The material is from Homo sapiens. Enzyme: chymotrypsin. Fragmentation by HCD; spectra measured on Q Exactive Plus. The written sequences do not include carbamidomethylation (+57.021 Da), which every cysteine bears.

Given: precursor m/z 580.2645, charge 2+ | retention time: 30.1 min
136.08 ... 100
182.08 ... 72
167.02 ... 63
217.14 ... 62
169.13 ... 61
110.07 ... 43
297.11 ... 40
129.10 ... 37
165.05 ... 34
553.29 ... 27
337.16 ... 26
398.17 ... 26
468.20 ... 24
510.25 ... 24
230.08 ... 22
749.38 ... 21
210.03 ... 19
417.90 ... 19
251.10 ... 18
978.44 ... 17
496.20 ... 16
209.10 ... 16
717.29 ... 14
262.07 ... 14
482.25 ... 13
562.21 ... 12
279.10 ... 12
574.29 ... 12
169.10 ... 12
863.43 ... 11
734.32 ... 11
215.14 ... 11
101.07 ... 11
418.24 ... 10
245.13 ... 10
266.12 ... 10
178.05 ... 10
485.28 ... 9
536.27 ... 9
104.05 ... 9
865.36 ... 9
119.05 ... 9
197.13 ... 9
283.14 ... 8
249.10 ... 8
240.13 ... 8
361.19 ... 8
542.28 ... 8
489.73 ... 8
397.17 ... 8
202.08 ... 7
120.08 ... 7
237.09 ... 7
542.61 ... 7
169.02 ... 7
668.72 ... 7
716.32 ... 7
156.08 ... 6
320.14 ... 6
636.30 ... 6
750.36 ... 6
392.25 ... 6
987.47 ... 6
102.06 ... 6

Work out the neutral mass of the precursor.
(m/z − 1.00728) × 2 = 1158.514 Da.

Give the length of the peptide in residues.
10 residues in total.

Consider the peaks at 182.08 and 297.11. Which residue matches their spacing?
The interval measures 115.03 and matches aspartate (D), residue mass 115.03.

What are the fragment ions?
- 101.07: immonium Q
- 104.05: immonium M
- 110.07: immonium H
- 136.08: immonium Y
- 182.08: y1
- 217.14: a2
- 240.13: internal APA
- 245.13: b2
- 279.10: y2-H2O
- 283.14: internal PAN
- 297.11: y2
- 337.16: internal QHA
- 397.17: internal MQH
- 398.17: internal PAND
- 468.20: internal MQHA
- 482.25: a4
- 489.73: b9^2
- 510.25: b4
- 562.21: y5-NH3
- 749.38: b7
- 863.43: b8
- 978.44: b9

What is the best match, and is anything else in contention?
LMQHAPANDY
ID confidence: high, 98%